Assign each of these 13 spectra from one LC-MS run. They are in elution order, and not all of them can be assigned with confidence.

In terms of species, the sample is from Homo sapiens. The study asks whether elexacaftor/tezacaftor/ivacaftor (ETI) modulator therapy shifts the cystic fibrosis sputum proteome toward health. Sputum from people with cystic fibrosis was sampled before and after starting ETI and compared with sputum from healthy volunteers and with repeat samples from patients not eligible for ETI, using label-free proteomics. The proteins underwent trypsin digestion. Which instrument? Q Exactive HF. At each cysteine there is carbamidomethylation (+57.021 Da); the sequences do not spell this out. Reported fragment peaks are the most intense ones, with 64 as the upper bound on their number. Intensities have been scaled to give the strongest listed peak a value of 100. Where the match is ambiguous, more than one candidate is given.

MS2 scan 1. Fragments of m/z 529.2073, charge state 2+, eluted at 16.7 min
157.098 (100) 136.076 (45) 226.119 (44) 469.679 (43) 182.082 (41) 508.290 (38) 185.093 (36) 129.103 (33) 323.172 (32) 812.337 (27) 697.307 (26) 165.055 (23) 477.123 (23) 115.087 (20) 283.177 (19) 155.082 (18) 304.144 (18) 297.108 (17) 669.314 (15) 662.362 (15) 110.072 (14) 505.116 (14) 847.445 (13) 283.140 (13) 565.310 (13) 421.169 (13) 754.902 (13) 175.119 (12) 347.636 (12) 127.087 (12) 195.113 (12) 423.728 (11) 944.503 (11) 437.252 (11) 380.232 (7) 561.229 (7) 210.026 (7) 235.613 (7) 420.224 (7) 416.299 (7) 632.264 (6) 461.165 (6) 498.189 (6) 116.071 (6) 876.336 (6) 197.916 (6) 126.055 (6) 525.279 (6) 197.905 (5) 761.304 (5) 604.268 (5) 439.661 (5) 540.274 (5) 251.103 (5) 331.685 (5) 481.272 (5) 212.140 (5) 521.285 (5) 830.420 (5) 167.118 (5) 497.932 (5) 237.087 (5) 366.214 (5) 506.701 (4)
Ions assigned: [(182.082, "y1"), (297.108, "y2"), (304.144, "b2"), (561.229, "b4"), (632.264, "b5"), (761.304, "b6"), (876.336, "b7"), (697.307, "b6-CH4SO"), (812.337, "b7-CH4SO"), (604.268, "a5"), (136.076, "imm(Y)")]
Suggested sequence: RM[+15.9949]PCAEDY
Certainty: medium, 80%

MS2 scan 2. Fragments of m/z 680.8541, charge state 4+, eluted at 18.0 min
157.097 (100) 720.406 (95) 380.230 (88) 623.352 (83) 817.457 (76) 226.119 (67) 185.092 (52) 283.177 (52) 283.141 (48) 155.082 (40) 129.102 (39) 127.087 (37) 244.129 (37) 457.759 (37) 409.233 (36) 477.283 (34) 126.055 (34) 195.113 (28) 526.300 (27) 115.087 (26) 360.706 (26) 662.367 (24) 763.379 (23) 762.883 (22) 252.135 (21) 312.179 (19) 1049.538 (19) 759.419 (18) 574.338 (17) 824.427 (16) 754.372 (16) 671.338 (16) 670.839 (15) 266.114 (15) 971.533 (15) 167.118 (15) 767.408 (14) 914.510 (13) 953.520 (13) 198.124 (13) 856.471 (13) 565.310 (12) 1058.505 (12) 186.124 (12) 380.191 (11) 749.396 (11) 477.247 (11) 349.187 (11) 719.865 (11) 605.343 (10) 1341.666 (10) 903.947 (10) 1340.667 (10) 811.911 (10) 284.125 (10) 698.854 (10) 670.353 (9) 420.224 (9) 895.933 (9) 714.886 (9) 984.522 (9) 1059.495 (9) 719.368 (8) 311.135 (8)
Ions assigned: nothing assigned
Suggested sequence: unassigned

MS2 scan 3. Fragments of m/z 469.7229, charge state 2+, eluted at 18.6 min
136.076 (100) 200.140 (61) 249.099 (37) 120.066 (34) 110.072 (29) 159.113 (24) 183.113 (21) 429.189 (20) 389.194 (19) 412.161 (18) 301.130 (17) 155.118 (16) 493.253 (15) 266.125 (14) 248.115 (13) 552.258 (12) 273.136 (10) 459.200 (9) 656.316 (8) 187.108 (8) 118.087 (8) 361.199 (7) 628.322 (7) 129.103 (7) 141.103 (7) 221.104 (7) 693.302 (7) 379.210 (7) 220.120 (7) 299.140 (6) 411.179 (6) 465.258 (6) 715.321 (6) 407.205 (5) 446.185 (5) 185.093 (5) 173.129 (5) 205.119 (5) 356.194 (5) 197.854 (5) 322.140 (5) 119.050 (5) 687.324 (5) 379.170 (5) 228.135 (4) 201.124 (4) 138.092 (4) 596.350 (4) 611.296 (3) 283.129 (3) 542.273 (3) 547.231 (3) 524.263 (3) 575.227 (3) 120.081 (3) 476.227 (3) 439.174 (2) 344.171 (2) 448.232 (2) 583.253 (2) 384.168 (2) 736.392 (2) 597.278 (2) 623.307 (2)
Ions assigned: [(120.066, "y1"), (283.129, "y2"), (583.253, "y4"), (228.135, "b2"), (356.194, "b3"), (493.253, "b4"), (656.316, "b5"), (693.302, "y5-H2O"), (476.227, "b4-NH3"), (200.140, "a2"), (465.258, "a4"), (628.322, "a5"), (266.125, "int QH"), (273.136, "int HY-CO"), (301.130, "int HY"), (379.210, "int LQH"), (429.189, "int QHY"), (542.273, "int LQHY"), (110.072, "imm(H)"), (136.076, "imm(Y)")]
Suggested sequence: NLQHYYT
Certainty: low, 50%

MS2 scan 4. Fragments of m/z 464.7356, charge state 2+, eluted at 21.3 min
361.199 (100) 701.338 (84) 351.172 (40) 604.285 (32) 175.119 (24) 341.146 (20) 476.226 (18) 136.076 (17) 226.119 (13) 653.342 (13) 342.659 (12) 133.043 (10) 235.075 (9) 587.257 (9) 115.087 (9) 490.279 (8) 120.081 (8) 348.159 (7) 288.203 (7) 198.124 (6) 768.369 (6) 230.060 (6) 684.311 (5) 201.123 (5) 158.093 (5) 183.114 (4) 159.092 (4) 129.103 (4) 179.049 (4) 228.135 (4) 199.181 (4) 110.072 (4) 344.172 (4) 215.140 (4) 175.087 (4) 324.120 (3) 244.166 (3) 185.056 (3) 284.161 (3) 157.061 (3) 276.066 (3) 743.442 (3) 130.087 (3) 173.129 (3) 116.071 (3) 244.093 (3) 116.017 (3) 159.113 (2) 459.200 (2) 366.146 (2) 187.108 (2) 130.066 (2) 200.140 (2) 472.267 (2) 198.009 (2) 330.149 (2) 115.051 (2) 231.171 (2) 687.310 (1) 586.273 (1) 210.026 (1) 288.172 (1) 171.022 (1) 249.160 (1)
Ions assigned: [(175.119, "y1"), (361.199, "y2"), (476.226, "y3"), (604.285, "y4"), (701.338, "y5"), (351.172, "y5^2+"), (115.051, "b2"), (228.135, "b3"), (158.093, "y1-NH3"), (344.172, "y2-NH3"), (459.200, "y3-NH3"), (586.273, "y4-H2O"), (587.257, "y4-NH3"), (684.311, "y5-NH3"), (342.659, "y5-NH3^2+"), (200.140, "a3"), (198.124, "int PQ-CO"), (226.119, "int PQ"), (244.093, "int QD"), (341.146, "int PQD"), (159.092, "imm(W)")]
Suggested sequence: GGLPQDWR
Certainty: high, 99%
PTMs: none | Formula: C41H61N13O12 | Error: +0.4 ppm | Intensity explained: 68% | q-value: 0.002 | Protein: Mucin-5AC (MUC5AC, P98088)

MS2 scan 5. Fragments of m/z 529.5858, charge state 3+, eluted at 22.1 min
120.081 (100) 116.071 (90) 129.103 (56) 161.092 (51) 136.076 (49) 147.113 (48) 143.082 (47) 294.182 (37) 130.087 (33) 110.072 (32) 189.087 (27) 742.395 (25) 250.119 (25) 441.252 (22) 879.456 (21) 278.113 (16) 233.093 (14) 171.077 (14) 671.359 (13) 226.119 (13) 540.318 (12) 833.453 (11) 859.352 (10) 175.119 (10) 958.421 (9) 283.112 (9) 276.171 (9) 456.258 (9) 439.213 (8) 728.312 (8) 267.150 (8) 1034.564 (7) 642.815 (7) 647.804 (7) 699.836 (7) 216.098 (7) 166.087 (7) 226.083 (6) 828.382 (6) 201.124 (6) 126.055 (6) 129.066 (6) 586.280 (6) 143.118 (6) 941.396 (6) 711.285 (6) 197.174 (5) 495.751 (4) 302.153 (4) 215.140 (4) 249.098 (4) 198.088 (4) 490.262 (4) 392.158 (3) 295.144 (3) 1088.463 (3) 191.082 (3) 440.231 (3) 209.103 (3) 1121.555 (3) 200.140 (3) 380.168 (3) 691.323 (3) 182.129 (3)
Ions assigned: [(147.113, "y1"), (294.182, "y2"), (441.252, "y3"), (540.318, "y4"), (671.359, "y5"), (742.395, "y6"), (879.456, "y7"), (440.231, "y7^2+"), (1121.555, "y9"), (642.815, "y10^2+"), (699.836, "y11^2+"), (189.087, "b2"), (129.103, "y1-H2O"), (130.087, "y1-NH3"), (276.171, "y2-H2O"), (495.751, "y8-NH3^2+"), (691.323, "y11-NH3^2+"), (171.077, "b2-H2O"), (161.092, "a2"), (198.088, "int TN-H2O"), (209.103, "int HA"), (216.098, "int TN"), (250.119, "int NY-CO"), (267.150, "int FF-CO"), (278.113, "int NY"), (295.144, "int FF"), (302.153, "int AMV"), (380.168, "int NQH"), (392.158, "int NYN"), (439.213, "int HAMV"), (110.072, "imm(H)"), (120.081, "imm(F)"), (136.076, "imm(Y)")]
Suggested sequence: STNYNQHAMVFFK
Certainty: high, 99%
PTMs: none | Formula: C72H103N19O20S | Error: +0.5 ppm | Intensity explained: 66% | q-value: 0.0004 | Protein: Neutrophil gelatinase-associated lipocalin (LCN2, P80188)

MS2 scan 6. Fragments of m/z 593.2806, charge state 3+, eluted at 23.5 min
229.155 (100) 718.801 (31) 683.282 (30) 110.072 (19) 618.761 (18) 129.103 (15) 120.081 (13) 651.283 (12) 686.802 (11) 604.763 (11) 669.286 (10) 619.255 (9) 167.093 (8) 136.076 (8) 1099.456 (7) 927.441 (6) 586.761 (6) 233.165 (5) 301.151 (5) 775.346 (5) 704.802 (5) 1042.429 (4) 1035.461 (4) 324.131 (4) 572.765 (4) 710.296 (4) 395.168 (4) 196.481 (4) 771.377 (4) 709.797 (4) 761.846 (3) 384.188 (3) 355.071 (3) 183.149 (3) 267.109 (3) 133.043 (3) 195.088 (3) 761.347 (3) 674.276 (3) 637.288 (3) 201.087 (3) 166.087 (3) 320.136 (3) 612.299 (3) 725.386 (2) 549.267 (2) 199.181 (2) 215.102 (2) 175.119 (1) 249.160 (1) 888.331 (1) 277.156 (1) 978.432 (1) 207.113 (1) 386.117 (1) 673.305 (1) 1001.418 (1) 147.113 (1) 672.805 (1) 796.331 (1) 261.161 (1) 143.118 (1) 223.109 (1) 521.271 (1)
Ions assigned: [(229.155, "y2"), (301.151, "b3"), (549.267, "b5"), (796.331, "b7"), (1042.429, "b9"), (1099.456, "b10"), (618.761, "b11^2+"), (683.282, "b12^2+"), (718.801, "b13^2+"), (775.346, "b14^2+"), (384.188, "b4-H2O"), (978.432, "b9-CH4SO"), (1035.461, "b10-CH4SO"), (674.276, "b12-H2O^2+"), (709.797, "b13-H2O^2+"), (521.271, "a5"), (167.093, "int GH-CO"), (195.088, "int GH"), (201.087, "int EA"), (267.109, "int HE"), (324.131, "int GHE"), (395.168, "int GHEA"), (110.072, "imm(H)"), (120.081, "imm(F)"), (133.043, "imm(C(cam))"), (710.296, "b13-H2O^2+ isotope")]
Suggested sequence: KGDTFSCM[+15.9949]VGHEALPL
Certainty: high, 99%
PTMs: oxidation on M8 | Formula: C76H120N20O25S2 | Error: +1.4 ppm | Intensity explained: 65% | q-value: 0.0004 | Protein: Immunoglobulin heavy constant alpha 1 (IGHA1, P01876)

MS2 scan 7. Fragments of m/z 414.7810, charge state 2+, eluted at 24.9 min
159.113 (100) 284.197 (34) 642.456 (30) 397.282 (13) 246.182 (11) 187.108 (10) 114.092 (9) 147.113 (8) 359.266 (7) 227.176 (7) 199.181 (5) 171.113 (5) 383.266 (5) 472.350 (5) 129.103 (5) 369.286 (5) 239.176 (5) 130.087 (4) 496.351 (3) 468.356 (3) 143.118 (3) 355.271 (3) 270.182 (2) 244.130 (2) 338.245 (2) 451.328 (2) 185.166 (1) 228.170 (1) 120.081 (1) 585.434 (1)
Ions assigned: [(147.113, "y1"), (246.182, "y2"), (359.266, "y3"), (472.350, "y4"), (585.434, "y5"), (642.456, "y6"), (187.108, "b2"), (244.130, "b3"), (129.103, "y1-H2O"), (130.087, "y1-NH3"), (228.170, "y2-H2O"), (159.113, "a2"), (143.118, "int GL-CO"), (171.113, "int GL"), (199.181, "int LL-CO"), (227.176, "int LL"), (270.182, "int VGL"), (284.197, "int GLL"), (383.266, "int VGLL"), (397.282, "int GLLL")]
Suggested sequence: SVGLLLVK
Certainty: high, 99%
PTMs: none | Formula: C39H73N9O10 | Error: -0.7 ppm | Intensity explained: 89% | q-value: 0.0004 | Protein: Pancreatic adenocarcinoma up-regulated factor (ZG16B, Q96DA0)

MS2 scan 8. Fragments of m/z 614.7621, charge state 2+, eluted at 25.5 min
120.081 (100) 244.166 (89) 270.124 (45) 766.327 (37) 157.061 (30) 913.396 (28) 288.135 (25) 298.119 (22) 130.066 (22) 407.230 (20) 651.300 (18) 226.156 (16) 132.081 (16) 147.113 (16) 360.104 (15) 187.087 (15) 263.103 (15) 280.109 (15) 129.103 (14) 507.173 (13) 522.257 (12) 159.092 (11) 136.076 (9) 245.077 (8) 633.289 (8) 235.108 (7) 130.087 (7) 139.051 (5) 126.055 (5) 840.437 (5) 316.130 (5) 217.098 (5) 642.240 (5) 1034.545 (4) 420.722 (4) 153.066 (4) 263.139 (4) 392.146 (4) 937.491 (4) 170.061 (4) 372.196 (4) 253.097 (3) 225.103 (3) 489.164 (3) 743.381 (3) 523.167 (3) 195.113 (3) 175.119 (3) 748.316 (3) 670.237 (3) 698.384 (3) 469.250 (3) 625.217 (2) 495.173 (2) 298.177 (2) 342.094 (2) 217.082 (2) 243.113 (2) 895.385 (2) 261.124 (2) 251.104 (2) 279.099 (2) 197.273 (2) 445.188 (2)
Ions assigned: [(147.113, "y1"), (244.166, "y2"), (407.230, "y3"), (522.257, "y4"), (651.300, "y5"), (766.327, "y6"), (913.396, "y7"), (316.130, "b2"), (129.103, "y1-H2O"), (130.087, "y1-NH3"), (226.156, "y2-H2O"), (633.289, "y5-H2O"), (748.316, "y6-H2O"), (895.385, "y7-H2O"), (298.119, "b2-H2O"), (445.188, "b3-H2O"), (288.135, "a2"), (217.082, "int DE-CO"), (235.108, "int FD-CO"), (245.077, "int DE"), (251.104, "int DY-CO"), (261.124, "int YP"), (263.103, "int FD"), (279.099, "int DY"), (342.094, "int DED-H2O"), (360.104, "int DED"), (392.146, "int FDE"), (507.173, "int FDED"), (523.167, "int DEDY"), (120.081, "imm(F)"), (136.076, "imm(Y)"), (159.092, "imm(W)")]
Suggested sequence: EWFDEDYPK
Certainty: high, 99%
PTMs: none | Formula: C58H73N11O19 | Error: +1.0 ppm | Intensity explained: 69% | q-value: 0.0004 | Protein: Mucin-5B (MUC5B, Q9HC84)

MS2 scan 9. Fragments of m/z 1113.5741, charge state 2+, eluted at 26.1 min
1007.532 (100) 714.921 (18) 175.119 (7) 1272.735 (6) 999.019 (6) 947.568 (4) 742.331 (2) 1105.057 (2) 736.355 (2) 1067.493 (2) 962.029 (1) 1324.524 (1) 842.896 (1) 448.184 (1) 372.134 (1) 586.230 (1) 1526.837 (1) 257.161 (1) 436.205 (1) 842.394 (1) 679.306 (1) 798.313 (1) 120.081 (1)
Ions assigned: [(175.119, "y1"), (947.568, "y9"), (1272.735, "y12"), (714.921, "y13^2+"), (1007.532, "y18^2+"), (798.313, "b7"), (842.394, "b15^2+"), (257.161, "y2-NH3"), (1526.837, "y14-NH3"), (999.019, "y18-NH3^2+"), (1105.057, "parent-NH3^2+"), (372.134, "int PNC"), (586.230, "int PNCVD"), (742.331, "int PNCVDR"), (842.896, "b15^2+ isotope")]
Suggested sequence: PDPNCVDRPVEGYLAVAVVR
Certainty: fairly high, 90%
PTMs: only the fixed ones | Formula: C97H156N28O30S | Error: +3.3 ppm | Intensity explained: 93% | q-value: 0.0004 | Protein: Lactotransferrin (LTF, P02788)

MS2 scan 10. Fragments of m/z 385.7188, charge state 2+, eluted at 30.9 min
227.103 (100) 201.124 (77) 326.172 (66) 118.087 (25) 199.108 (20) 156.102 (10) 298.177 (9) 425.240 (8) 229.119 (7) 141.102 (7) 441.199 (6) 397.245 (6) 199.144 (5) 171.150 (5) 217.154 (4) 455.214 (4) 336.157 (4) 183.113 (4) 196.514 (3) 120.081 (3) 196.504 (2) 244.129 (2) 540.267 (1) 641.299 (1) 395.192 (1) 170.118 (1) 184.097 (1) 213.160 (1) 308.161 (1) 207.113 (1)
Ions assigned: [(118.087, "y1"), (217.154, "y2"), (227.103, "b2"), (199.144, "y2-H2O"), (199.108, "a2"), (425.240, "int PLVD")]
Suggested sequence: EPLVDVV
Certainty: medium, 80%

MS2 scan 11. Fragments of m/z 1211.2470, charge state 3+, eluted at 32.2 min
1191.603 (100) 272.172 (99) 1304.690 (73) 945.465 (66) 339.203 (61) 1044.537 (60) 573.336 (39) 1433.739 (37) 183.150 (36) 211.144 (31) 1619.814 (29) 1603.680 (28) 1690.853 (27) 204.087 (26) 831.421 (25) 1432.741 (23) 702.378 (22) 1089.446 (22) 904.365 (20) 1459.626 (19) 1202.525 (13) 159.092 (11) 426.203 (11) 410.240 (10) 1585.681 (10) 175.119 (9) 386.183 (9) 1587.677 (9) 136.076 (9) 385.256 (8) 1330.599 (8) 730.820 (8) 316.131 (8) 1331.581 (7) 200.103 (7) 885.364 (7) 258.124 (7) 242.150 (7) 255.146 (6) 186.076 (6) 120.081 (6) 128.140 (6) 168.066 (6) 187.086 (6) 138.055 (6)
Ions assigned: [(175.119, "y1"), (272.172, "y2"), (385.256, "y3"), (573.336, "y5"), (702.378, "y6"), (831.421, "y7"), (945.465, "y8"), (1044.537, "y9"), (1191.603, "y10"), (1304.690, "y11"), (1433.739, "y12"), (1619.814, "y13"), (1690.853, "y14"), (904.365, "b8"), (1089.446, "b10"), (1202.525, "b11"), (1330.599, "b12"), (1459.626, "b13"), (1603.680, "b15"), (255.146, "y2-NH3"), (1585.681, "b15-H2O"), (183.150, "int PI-CO"), (200.103, "int QA"), (211.144, "int PI"), (242.150, "int QL"), (258.124, "int AW"), (316.131, "int WQ[+0.9840]"), (339.203, "int PIQ"), (386.183, "int QAW"), (410.240, "int PIQA"), (120.081, "imm(F)"), (136.076, "imm(Y)"), (159.092, "imm(W)")]
Suggested sequence: YLCGAHSDGQLQEGSPIQAWQ[+0.9840]LFVNEESTIPR
Certainty: fairly high, 95%
PTMs: deamidation on Q21 | Formula: C159H239N43O53S | Error: +3.9 ppm | Intensity explained: 88% | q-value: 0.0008 | Protein: Polymeric immunoglobulin receptor (PIGR, P01833)

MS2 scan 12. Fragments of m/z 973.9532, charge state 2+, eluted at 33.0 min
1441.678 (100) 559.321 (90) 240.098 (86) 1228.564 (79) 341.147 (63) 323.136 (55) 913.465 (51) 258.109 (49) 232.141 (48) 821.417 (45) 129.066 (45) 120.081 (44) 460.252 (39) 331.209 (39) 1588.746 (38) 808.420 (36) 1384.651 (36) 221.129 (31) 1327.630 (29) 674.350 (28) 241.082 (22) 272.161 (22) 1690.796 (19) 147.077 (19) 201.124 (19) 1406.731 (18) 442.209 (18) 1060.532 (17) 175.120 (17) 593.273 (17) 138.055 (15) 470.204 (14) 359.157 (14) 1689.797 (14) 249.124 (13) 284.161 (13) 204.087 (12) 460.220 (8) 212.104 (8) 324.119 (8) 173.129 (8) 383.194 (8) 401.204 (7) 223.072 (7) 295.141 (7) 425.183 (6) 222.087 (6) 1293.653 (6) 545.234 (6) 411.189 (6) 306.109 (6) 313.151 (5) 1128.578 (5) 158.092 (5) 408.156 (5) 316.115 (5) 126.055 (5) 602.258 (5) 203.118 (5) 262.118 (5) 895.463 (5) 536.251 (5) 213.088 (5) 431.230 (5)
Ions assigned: [(175.120, "y1"), (232.141, "y2"), (331.209, "y3"), (460.252, "y4"), (559.321, "y5"), (674.350, "y6"), (821.417, "y7"), (1228.564, "y10"), (1327.630, "y11"), (1384.651, "y12"), (1441.678, "y13"), (1588.746, "y14"), (1689.797, "y15"), (258.109, "b2"), (359.157, "b3"), (158.092, "y1-NH3"), (240.098, "b2-H2O"), (241.082, "b2-NH3"), (341.147, "b3-H2O"), (545.234, "b5-H2O"), (602.258, "b6-H2O"), (221.129, "int TF-CO"), (249.124, "int TF"), (262.118, "int FGG"), (408.156, "int N[-17.0265]YF"), (120.081, "imm(F)"), (1690.796, "y15 isotope")]
Suggested sequence: EQTFGGVN[-17.0265]YFFDVEVGR
Certainty: medium, 70%

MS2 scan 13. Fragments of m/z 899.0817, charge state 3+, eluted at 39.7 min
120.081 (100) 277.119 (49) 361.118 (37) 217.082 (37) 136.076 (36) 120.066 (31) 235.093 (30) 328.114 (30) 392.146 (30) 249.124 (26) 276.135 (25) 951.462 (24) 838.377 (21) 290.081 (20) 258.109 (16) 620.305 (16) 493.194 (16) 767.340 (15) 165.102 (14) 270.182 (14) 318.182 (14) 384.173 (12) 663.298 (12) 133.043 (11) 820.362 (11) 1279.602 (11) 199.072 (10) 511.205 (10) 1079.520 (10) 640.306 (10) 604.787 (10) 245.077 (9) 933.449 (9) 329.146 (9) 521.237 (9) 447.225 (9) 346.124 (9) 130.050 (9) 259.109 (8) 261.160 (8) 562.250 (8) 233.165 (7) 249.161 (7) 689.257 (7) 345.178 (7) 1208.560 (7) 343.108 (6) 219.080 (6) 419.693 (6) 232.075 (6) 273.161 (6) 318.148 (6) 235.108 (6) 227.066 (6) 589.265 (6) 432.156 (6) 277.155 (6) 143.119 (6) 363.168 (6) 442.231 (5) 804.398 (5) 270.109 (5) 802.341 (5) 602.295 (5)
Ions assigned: [(120.066, "y1"), (235.093, "y2"), (511.205, "y4"), (276.135, "b2"), (363.168, "b3"), (521.237, "b5"), (620.305, "b6"), (767.340, "b7"), (838.377, "b8"), (951.462, "b9"), (1079.520, "b10"), (1208.560, "b11"), (1279.602, "b12"), (217.082, "y2-H2O"), (346.124, "y3-H2O"), (493.194, "y4-H2O"), (663.298, "y6-H2O"), (259.109, "b2-NH3"), (602.295, "b6-H2O"), (820.362, "b8-H2O"), (933.449, "b9-H2O"), (219.080, "int M[+15.9949]A"), (227.066, "int ED-H2O"), (232.075, "int AC"), (233.165, "int LF-CO"), (235.108, "int AY"), (245.077, "int ED"), (249.124, "int FE-CO"), (249.161, "int YL-CO"), (258.109, "int QE"), (261.160, "int LF"), (270.182, "int LVG"), (277.119, "int FE"), (277.155, "int YL"), (290.081, "int CE"), (318.148, "int AVM[+15.9949]"), (318.182, "int GLF"), (329.146, "int QEA"), (343.108, "int EAC-H2O"), (345.178, "int SSAV"), (361.118, "int EAC"), (392.146, "int FED"), (432.156, "int ACEA"), (442.231, "int ALQE"), (447.225, "int GLFE"), (120.081, "imm(F)"), (133.043, "imm(C(cam))"), (136.076, "imm(Y)")]
Suggested sequence: FQSSAVM[+15.9949]ALQEACEAYLVGLFEDT
Certainty: high, 99%
PTMs: oxidation on M7 | Formula: C118H179N27O41S2 | Error: +1.5 ppm | Intensity explained: 84% | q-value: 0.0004 | Protein: Histone H3.1 (H3C1, P68431)